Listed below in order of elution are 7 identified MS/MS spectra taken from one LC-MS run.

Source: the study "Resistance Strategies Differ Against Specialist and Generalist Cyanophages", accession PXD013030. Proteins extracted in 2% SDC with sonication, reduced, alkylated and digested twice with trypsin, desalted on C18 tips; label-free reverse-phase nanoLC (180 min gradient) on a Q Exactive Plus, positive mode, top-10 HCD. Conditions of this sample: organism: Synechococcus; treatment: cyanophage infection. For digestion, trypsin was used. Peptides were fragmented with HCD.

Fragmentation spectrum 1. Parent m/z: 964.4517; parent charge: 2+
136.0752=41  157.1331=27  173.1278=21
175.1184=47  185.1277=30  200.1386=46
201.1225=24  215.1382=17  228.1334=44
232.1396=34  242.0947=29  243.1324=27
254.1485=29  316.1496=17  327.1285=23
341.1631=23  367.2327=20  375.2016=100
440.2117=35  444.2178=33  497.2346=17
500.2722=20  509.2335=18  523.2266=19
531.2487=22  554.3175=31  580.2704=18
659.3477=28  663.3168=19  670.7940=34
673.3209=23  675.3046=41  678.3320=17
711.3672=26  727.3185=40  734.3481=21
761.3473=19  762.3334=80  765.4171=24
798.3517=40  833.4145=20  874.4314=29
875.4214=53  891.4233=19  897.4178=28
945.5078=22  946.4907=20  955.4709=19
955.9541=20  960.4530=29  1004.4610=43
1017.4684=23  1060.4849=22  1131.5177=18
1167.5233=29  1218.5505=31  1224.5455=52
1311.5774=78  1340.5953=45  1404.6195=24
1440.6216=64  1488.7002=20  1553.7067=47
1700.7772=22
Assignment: NLFLESGYEISGSSPDGR (prob. 99%)
Elemental formula: C83H126N22O31; Error: -3.7 ppm; Intensity explained: 48%; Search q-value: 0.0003
Assignments:
136.0752=41 [immonium Y]  157.1331=27 [unassigned]  173.1278=21 [internal IS-28]
175.1184=47 [y1]  185.1277=30 [unassigned]  200.1386=46 [a2]
201.1225=24 [internal IS]  215.1382=17 [internal LE-28]  228.1334=44 [b2]
232.1396=34 [y2]  242.0947=29 [unassigned]  243.1324=27 [internal LE]
254.1485=29 [unassigned]  316.1496=17 [unassigned]  327.1285=23 [unassigned]
341.1631=23 [unassigned]  367.2327=20 [unassigned]  375.2016=100 [b3]
440.2117=35 [unassigned]  444.2178=33 [y4]  497.2346=17 [unassigned]
500.2722=20 [unassigned]  509.2335=18 [unassigned]  523.2266=19 [unassigned]
531.2487=22 [y5]  554.3175=31 [unassigned]  580.2704=18 [unassigned]
659.3477=28 [unassigned]  663.3168=19 [unassigned]  670.7940=34 [unassigned]
673.3209=23 [unassigned]  675.3046=41 [y7]  678.3320=17 [unassigned]
711.3672=26 [unassigned]  727.3185=40 [unassigned]  734.3481=21 [unassigned]
761.3473=19 [unassigned]  762.3334=80 [y8]  765.4171=24 [unassigned]
798.3517=40 [unassigned]  833.4145=20 [unassigned]  874.4314=29 [unassigned]
875.4214=53 [y9]  891.4233=19 [unassigned]  897.4178=28 [unassigned]
945.5078=22 [unassigned]  946.4907=20 [unassigned]  955.4709=19 [unassigned]
955.9541=20 [unassigned]  960.4530=29 [unassigned]  1004.4610=43 [y10]
1017.4684=23 [unassigned]  1060.4849=22 [unassigned]  1131.5177=18 [unassigned]
1167.5233=29 [y11]  1218.5505=31 [unassigned]  1224.5455=52 [y12]
1311.5774=78 [y13]  1340.5953=45 [unassigned]  1404.6195=24 [unassigned]
1440.6216=64 [y14]  1488.7002=20 [unassigned]  1553.7067=47 [y15]
1700.7772=22 [y16]

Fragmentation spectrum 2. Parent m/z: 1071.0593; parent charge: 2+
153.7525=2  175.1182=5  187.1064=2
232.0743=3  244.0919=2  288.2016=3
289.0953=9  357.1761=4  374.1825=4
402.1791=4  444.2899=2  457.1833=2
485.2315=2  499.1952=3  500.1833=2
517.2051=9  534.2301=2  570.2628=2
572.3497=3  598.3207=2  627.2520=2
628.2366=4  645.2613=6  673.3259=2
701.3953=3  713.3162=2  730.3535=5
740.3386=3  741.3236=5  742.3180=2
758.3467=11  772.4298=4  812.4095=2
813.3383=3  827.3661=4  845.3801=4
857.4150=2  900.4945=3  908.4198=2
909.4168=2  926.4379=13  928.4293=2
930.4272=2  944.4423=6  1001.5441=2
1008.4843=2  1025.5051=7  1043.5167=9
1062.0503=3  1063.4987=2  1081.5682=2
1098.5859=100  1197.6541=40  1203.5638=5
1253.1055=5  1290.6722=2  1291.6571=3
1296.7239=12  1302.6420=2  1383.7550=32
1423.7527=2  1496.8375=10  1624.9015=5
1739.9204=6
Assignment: C[+57.0215]AGLDQLSVVPTQAEQGVLR (prob. 90%)
Elemental formula: C90H153N27O31S; Error: +4.4 ppm; Intensity explained: 86%; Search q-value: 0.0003
Assignments:
153.7525=2 [unassigned]  175.1182=5 [y1]  187.1064=2 [internal SV]
232.0743=3 [b2]  244.0919=2 [internal DQ]  288.2016=3 [y2]
289.0953=9 [b3]  357.1761=4 [internal LDQ]  374.1825=4 [a4]
402.1791=4 [b4]  444.2899=2 [y4]  457.1833=2 [unassigned]
485.2315=2 [unassigned]  499.1952=3 [b5-18]  500.1833=2 [unassigned]
517.2051=9 [b5]  534.2301=2 [unassigned]  570.2628=2 [unassigned]
572.3497=3 [y5]  598.3207=2 [unassigned]  627.2520=2 [b6-18]
628.2366=4 [b6-17]  645.2613=6 [b6]  673.3259=2 [unassigned]
701.3953=3 [y6]  713.3162=2 [unassigned]  730.3535=5 [a7]
740.3386=3 [b7-18]  741.3236=5 [b7-17]  742.3180=2 [unassigned]
758.3467=11 [b7]  772.4298=4 [y7]  812.4095=2 [unassigned]
813.3383=3 [unassigned]  827.3661=4 [b8-18]  845.3801=4 [b8]
857.4150=2 [unassigned]  900.4945=3 [y8]  908.4198=2 [unassigned]
909.4168=2 [unassigned]  926.4379=13 [b9-18]  928.4293=2 [unassigned]
930.4272=2 [unassigned]  944.4423=6 [b9]  1001.5441=2 [unassigned]
1008.4843=2 [unassigned]  1025.5051=7 [b10-18]  1043.5167=9 [b10]
1062.0503=3 [p-18^2]  1063.4987=2 [unassigned]  1081.5682=2 [y10-17]
1098.5859=100 [y10]  1197.6541=40 [y11]  1203.5638=5 [unassigned]
1253.1055=5 [unassigned]  1290.6722=2 [unassigned]  1291.6571=3 [unassigned]
1296.7239=12 [y12]  1302.6420=2 [unassigned]  1383.7550=32 [y13]
1423.7527=2 [unassigned]  1496.8375=10 [y14]  1624.9015=5 [y15]
1739.9204=6 [y16]

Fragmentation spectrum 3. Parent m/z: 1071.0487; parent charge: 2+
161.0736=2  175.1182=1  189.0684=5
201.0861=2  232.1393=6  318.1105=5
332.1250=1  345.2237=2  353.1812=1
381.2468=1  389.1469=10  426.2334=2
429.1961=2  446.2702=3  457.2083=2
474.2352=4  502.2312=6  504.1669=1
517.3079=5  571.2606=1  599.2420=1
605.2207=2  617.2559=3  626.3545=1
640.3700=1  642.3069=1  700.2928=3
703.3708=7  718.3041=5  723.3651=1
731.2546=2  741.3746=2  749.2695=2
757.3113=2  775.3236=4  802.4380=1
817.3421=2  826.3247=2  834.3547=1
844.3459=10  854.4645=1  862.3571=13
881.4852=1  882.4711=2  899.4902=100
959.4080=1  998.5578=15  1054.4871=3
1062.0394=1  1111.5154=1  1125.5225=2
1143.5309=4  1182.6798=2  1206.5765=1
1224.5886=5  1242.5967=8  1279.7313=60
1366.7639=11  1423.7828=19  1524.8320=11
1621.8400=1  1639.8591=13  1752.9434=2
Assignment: GMEALDTGSPIAVPVGEATLGR (prob. 99%)
Elemental formula: C91H153N25O32S; Error: -0.3 ppm; Intensity explained: 93%; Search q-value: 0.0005
Assignments:
161.0736=2 [a2]  175.1182=1 [y1]  189.0684=5 [b2]
201.0861=2 [internal EA]  232.1393=6 [y2]  318.1105=5 [b3]
332.1250=1 [internal MEA]  345.2237=2 [y3]  353.1812=1 [unassigned]
381.2468=1 [internal PIAV]  389.1469=10 [b4]  426.2334=2 [unassigned]
429.1961=2 [internal EALD]  446.2702=3 [y4]  457.2083=2 [unassigned]
474.2352=4 [a5]  502.2312=6 [b5]  504.1669=1 [unassigned]
517.3079=5 [y5]  571.2606=1 [unassigned]  599.2420=1 [b6-18]
605.2207=2 [unassigned]  617.2559=3 [b6]  626.3545=1 [unassigned]
640.3700=1 [y13^2]  642.3069=1 [unassigned]  700.2928=3 [b7-18]
703.3708=7 [y7]  718.3041=5 [b7]  723.3651=1 [unassigned]
731.2546=2 [unassigned]  741.3746=2 [unassigned]  749.2695=2 [unassigned]
757.3113=2 [b8-18]  775.3236=4 [b8]  802.4380=1 [y8]
817.3421=2 [unassigned]  826.3247=2 [unassigned]  834.3547=1 [unassigned]
844.3459=10 [b9-18]  854.4645=1 [unassigned]  862.3571=13 [b9]
881.4852=1 [y9-18]  882.4711=2 [y9-17]  899.4902=100 [y9]
959.4080=1 [b10]  998.5578=15 [y10]  1054.4871=3 [b11-18]
1062.0394=1 [p-18^2]  1111.5154=1 [unassigned]  1125.5225=2 [b12-18]
1143.5309=4 [b12]  1182.6798=2 [y12]  1206.5765=1 [unassigned]
1224.5886=5 [b13-18]  1242.5967=8 [b13]  1279.7313=60 [y13]
1366.7639=11 [y14]  1423.7828=19 [y15]  1524.8320=11 [y16]
1621.8400=1 [y17-18]  1639.8591=13 [y17]  1752.9434=2 [y18]

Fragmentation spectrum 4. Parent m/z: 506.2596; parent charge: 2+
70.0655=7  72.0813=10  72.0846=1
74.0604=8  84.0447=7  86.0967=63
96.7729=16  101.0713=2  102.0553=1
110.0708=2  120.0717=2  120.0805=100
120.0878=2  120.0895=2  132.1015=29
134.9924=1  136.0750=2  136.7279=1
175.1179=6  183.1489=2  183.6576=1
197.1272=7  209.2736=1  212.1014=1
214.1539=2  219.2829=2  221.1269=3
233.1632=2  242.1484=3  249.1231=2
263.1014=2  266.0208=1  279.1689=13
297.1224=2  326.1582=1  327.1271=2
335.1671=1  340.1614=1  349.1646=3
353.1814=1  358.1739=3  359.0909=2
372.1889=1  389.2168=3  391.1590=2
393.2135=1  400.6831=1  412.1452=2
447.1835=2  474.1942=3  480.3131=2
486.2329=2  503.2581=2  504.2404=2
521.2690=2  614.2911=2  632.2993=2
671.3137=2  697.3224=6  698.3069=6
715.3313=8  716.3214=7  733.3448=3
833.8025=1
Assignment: QLFDQTFI (prob. 99%)
Elemental formula: C48H70N10O14; Error: -2.6 ppm; Intensity explained: 69%; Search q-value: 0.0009
Assignments:
70.0655=7 [unassigned]  72.0813=10 [unassigned]  72.0846=1 [unassigned]
74.0604=8 [immonium T]  84.0447=7 [immonium Q-17]  86.0967=63 [immonium L/I]
96.7729=16 [unassigned]  101.0713=2 [a1]  102.0553=1 [unassigned]
110.0708=2 [unassigned]  120.0717=2 [unassigned]  120.0805=100 [immonium F]
120.0878=2 [unassigned]  120.0895=2 [unassigned]  132.1015=29 [y1]
134.9924=1 [unassigned]  136.0750=2 [unassigned]  136.7279=1 [unassigned]
175.1179=6 [unassigned]  183.1489=2 [unassigned]  183.6576=1 [unassigned]
197.1272=7 [unassigned]  209.2736=1 [unassigned]  212.1014=1 [unassigned]
214.1539=2 [a2]  219.2829=2 [unassigned]  221.1269=3 [internal TF-28]
233.1632=2 [unassigned]  242.1484=3 [b2]  249.1231=2 [internal TF]
263.1014=2 [internal FD]  266.0208=1 [unassigned]  279.1689=13 [y2]
297.1224=2 [unassigned]  326.1582=1 [unassigned]  327.1271=2 [unassigned]
335.1671=1 [unassigned]  340.1614=1 [unassigned]  349.1646=3 [unassigned]
353.1814=1 [unassigned]  358.1739=3 [unassigned]  359.0909=2 [unassigned]
372.1889=1 [b3-17]  389.2168=3 [b3]  391.1590=2 [internal FDQ]
393.2135=1 [unassigned]  400.6831=1 [unassigned]  412.1452=2 [unassigned]
447.1835=2 [unassigned]  474.1942=3 [unassigned]  480.3131=2 [unassigned]
486.2329=2 [b4-18]  503.2581=2 [unassigned]  504.2404=2 [b4]
521.2690=2 [unassigned]  614.2911=2 [b5-18]  632.2993=2 [b5]
671.3137=2 [unassigned]  697.3224=6 [unassigned]  698.3069=6 [unassigned]
715.3313=8 [b6-18]  716.3214=7 [b6-17]  733.3448=3 [b6]
833.8025=1 [unassigned]

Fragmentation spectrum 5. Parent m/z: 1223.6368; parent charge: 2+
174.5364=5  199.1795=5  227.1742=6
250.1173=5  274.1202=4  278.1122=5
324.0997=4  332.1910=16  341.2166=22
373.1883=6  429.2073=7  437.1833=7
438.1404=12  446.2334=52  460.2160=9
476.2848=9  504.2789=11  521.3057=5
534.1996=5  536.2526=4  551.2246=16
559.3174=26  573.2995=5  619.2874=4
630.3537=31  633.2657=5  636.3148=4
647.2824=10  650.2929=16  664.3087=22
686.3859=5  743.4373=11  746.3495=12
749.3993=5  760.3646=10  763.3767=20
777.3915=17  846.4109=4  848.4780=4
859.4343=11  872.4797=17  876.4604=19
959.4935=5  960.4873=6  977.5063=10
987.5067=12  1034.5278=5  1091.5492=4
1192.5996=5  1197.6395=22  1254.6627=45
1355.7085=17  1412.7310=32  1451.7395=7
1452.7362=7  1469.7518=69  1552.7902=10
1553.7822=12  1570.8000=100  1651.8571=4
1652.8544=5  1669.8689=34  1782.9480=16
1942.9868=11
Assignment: LINYC[+57.0215]LVTGGTGPLDELAINGQK (prob. 99%)
Elemental formula: C107H176N28O35S; Error: +0.7 ppm; Intensity explained: 89%; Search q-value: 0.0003
Assignments:
174.5364=5 [unassigned]  199.1795=5 [a2]  227.1742=6 [b2]
250.1173=5 [internal NY-28]  274.1202=4 [internal C[+57.0215]L]  278.1122=5 [internal NY]
324.0997=4 [internal YC[+57.0215]]  332.1910=16 [y3]  341.2166=22 [b3]
373.1883=6 [internal C[+57.0215]LV]  429.2073=7 [y4-17]  437.1833=7 [internal YC[+57.0215]L]
438.1404=12 [internal NYC[+57.0215]]  446.2334=52 [y4]  460.2160=9 [unassigned]
476.2848=9 [a4]  504.2789=11 [b4]  521.3057=5 [unassigned]
534.1996=5 [unassigned]  536.2526=4 [internal YC[+57.0215]LV]  551.2246=16 [internal INYC[+57.0215]]
559.3174=26 [y5]  573.2995=5 [unassigned]  619.2874=4 [unassigned]
630.3537=31 [y6]  633.2657=5 [unassigned]  636.3148=4 [a5]
647.2824=10 [b5-17]  650.2929=16 [unassigned]  664.3087=22 [b5]
686.3859=5 [unassigned]  743.4373=11 [y7]  746.3495=12 [unassigned]
749.3993=5 [a6]  760.3646=10 [b6-17]  763.3767=20 [unassigned]
777.3915=17 [b6]  846.4109=4 [unassigned]  848.4780=4 [unassigned]
859.4343=11 [b7-17]  872.4797=17 [y8]  876.4604=19 [b7]
959.4935=5 [b8-18]  960.4873=6 [b8-17]  977.5063=10 [b8]
987.5067=12 [y9]  1034.5278=5 [b9]  1091.5492=4 [b10]
1192.5996=5 [b11]  1197.6395=22 [y11]  1254.6627=45 [y12]
1355.7085=17 [y13]  1412.7310=32 [y14]  1451.7395=7 [y15-18]
1452.7362=7 [y15-17]  1469.7518=69 [y15]  1552.7902=10 [y16-18]
1553.7822=12 [y16-17]  1570.8000=100 [y16]  1651.8571=4 [y17-18]
1652.8544=5 [y17-17]  1669.8689=34 [y17]  1782.9480=16 [y18]
1942.9868=11 [y19]

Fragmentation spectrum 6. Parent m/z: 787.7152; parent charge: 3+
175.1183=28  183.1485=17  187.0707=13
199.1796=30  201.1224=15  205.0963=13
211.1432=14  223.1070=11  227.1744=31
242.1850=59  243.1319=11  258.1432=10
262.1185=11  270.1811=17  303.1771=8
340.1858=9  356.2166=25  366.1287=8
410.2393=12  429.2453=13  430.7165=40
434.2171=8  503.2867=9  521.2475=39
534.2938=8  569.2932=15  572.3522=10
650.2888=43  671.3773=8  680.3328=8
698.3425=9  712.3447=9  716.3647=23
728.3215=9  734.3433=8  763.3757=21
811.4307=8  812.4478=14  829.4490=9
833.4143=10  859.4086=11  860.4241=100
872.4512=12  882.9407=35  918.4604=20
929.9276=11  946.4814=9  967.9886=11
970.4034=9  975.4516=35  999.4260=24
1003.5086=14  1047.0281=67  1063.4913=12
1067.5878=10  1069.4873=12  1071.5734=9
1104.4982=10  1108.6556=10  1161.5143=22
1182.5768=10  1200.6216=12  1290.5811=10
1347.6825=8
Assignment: LLEFPAGTLEEGEDPLESMQR (prob. 99%)
Elemental formula: C102H161N25O37S; Error: +1.3 ppm; Intensity explained: 52%; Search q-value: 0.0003
Assignments:
175.1183=28 [y1]  183.1485=17 [internal PL-28]  187.0707=13 [internal EG]
199.1796=30 [a2]  201.1224=15 [unassigned]  205.0963=13 [unassigned]
211.1432=14 [internal PL]  223.1070=11 [unassigned]  227.1744=31 [b2]
242.1850=59 [unassigned]  243.1319=11 [internal LE]  258.1432=10 [unassigned]
262.1185=11 [unassigned]  270.1811=17 [unassigned]  303.1771=8 [y2]
340.1858=9 [internal PLE]  356.2166=25 [b3]  366.1287=8 [unassigned]
410.2393=12 [unassigned]  429.2453=13 [unassigned]  430.7165=40 [y7^2]
434.2171=8 [y3]  503.2867=9 [b4]  521.2475=39 [y4]
534.2938=8 [unassigned]  569.2932=15 [internal PAGTLE]  572.3522=10 [unassigned]
650.2888=43 [y5]  671.3773=8 [b6]  680.3328=8 [unassigned]
698.3425=9 [unassigned]  712.3447=9 [unassigned]  716.3647=23 [unassigned]
728.3215=9 [unassigned]  734.3433=8 [unassigned]  763.3757=21 [y6]
811.4307=8 [b8-18]  812.4478=14 [unassigned]  829.4490=9 [b8]
833.4143=10 [unassigned]  859.4086=11 [unassigned]  860.4241=100 [y7]
872.4512=12 [unassigned]  882.9407=35 [unassigned]  918.4604=20 [unassigned]
929.9276=11 [y17^2]  946.4814=9 [unassigned]  967.9886=11 [unassigned]
970.4034=9 [unassigned]  975.4516=35 [y8]  999.4260=24 [unassigned]
1003.5086=14 [unassigned]  1047.0281=67 [unassigned]  1063.4913=12 [unassigned]
1067.5878=10 [unassigned]  1069.4873=12 [unassigned]  1071.5734=9 [b10]
1104.4982=10 [y9]  1108.6556=10 [unassigned]  1161.5143=22 [y10]
1182.5768=10 [unassigned]  1200.6216=12 [b11]  1290.5811=10 [y11]
1347.6825=8 [unassigned]

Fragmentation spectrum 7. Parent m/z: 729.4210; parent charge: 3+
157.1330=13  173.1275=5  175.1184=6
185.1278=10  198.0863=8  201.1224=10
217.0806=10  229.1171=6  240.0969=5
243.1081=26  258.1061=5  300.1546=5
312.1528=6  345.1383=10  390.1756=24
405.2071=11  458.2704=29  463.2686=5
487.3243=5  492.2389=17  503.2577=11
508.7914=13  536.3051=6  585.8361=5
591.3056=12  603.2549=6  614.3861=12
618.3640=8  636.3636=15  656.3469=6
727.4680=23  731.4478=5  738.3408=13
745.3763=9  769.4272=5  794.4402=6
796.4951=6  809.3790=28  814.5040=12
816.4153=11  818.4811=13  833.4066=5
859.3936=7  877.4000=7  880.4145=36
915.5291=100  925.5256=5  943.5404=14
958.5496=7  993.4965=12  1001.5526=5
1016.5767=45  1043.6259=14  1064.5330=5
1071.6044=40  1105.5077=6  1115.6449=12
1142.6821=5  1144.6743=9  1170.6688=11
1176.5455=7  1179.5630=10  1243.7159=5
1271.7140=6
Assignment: KALTSLLSEQVTPSLMNLLK (prob. 99%)
Elemental formula: C97H172N24O30S; Error: +0.9 ppm; Intensity explained: 58%; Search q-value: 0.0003
Assignments:
157.1330=13 [internal AL-28]  173.1275=5 [internal SL-28]  175.1184=6 [unassigned]
185.1278=10 [internal AL]  198.0863=8 [unassigned]  201.1224=10 [internal SL]
217.0806=10 [internal SE]  229.1171=6 [unassigned]  240.0969=5 [internal EQ-18]
243.1081=26 [unassigned]  258.1061=5 [internal EQ]  300.1546=5 [unassigned]
312.1528=6 [unassigned]  345.1383=10 [internal SEQ]  390.1756=24 [unassigned]
405.2071=11 [unassigned]  458.2704=29 [y8^2]  463.2686=5 [b9-18^2]
487.3243=5 [y4]  492.2389=17 [unassigned]  503.2577=11 [unassigned]
508.7914=13 [y9^2]  536.3051=6 [b10^2]  585.8361=5 [b11^2]
591.3056=12 [unassigned]  603.2549=6 [unassigned]  614.3861=12 [b6]
618.3640=8 [y5]  636.3636=15 [b12^2]  656.3469=6 [internal PSLMNL]
727.4680=23 [b7]  731.4478=5 [y6]  738.3408=13 [unassigned]
745.3763=9 [unassigned]  769.4272=5 [unassigned]  794.4402=6 [unassigned]
796.4951=6 [b8-18]  809.3790=28 [unassigned]  814.5040=12 [b8]
816.4153=11 [unassigned]  818.4811=13 [y7]  833.4066=5 [unassigned]
859.3936=7 [unassigned]  877.4000=7 [unassigned]  880.4145=36 [unassigned]
915.5291=100 [y8]  925.5256=5 [b9-18]  943.5404=14 [b9]
958.5496=7 [unassigned]  993.4965=12 [unassigned]  1001.5526=5 [unassigned]
1016.5767=45 [y9]  1043.6259=14 [unassigned]  1064.5330=5 [unassigned]
1071.6044=40 [b10]  1105.5077=6 [unassigned]  1115.6449=12 [y10]
1142.6821=5 [a11]  1144.6743=9 [unassigned]  1170.6688=11 [b11]
1176.5455=7 [unassigned]  1179.5630=10 [unassigned]  1243.7159=5 [y11]
1271.7140=6 [b12]